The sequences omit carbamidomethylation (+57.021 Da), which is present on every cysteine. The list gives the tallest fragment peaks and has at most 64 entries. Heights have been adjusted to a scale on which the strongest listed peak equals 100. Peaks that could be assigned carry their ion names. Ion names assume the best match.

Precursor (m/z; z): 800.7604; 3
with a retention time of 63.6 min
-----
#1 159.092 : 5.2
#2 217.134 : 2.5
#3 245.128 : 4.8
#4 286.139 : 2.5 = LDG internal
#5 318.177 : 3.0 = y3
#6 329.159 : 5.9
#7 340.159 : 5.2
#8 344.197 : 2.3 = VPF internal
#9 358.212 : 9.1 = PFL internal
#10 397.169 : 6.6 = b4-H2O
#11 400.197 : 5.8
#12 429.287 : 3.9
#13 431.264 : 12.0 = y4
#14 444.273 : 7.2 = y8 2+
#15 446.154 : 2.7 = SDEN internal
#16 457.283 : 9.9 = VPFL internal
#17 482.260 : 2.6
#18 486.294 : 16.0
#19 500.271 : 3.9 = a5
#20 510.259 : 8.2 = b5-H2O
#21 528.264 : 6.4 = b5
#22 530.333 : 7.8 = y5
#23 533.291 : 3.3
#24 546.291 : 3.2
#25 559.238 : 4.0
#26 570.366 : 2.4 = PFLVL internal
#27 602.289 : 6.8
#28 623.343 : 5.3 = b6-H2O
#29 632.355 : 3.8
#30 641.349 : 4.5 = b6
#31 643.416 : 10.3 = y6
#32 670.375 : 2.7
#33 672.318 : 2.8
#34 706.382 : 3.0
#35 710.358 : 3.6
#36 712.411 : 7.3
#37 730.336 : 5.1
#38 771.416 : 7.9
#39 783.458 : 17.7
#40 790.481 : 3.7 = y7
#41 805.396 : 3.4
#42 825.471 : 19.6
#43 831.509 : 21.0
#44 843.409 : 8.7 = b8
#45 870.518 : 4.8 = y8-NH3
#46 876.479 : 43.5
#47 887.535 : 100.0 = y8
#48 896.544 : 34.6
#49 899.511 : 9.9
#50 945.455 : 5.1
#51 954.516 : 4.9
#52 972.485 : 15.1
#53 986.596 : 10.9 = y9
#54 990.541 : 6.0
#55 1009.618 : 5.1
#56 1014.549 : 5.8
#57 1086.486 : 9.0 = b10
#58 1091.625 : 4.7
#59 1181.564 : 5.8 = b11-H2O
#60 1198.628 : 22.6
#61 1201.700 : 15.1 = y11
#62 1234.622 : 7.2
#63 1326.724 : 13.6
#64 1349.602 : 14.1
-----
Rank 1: ELDGLLSDENLSQVPFLVLGNK
Match confidence: very strong, 99%
Mods: none
Calculated mass: 2399.2584 Da
Mass error: +0.4 ppm
Explained intensity: 42%
Bond coverage: 12 of 21
Source protein: Uncharacterized protein (PPAR00522_LOCUS21016, A0A7S0VK49)

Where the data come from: The sample originates from Polytomella sp. SAG 198.80. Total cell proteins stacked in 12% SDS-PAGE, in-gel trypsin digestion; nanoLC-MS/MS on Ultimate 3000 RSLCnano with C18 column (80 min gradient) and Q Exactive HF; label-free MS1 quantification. Experimental condition: strain: SAG 198.80; material: cells; medium: HBP medium with butyrate (1 gC/L); time: exponential growth phase. The proteins were cleaved with trypsin. Acquisition instrument: Q Exactive HF.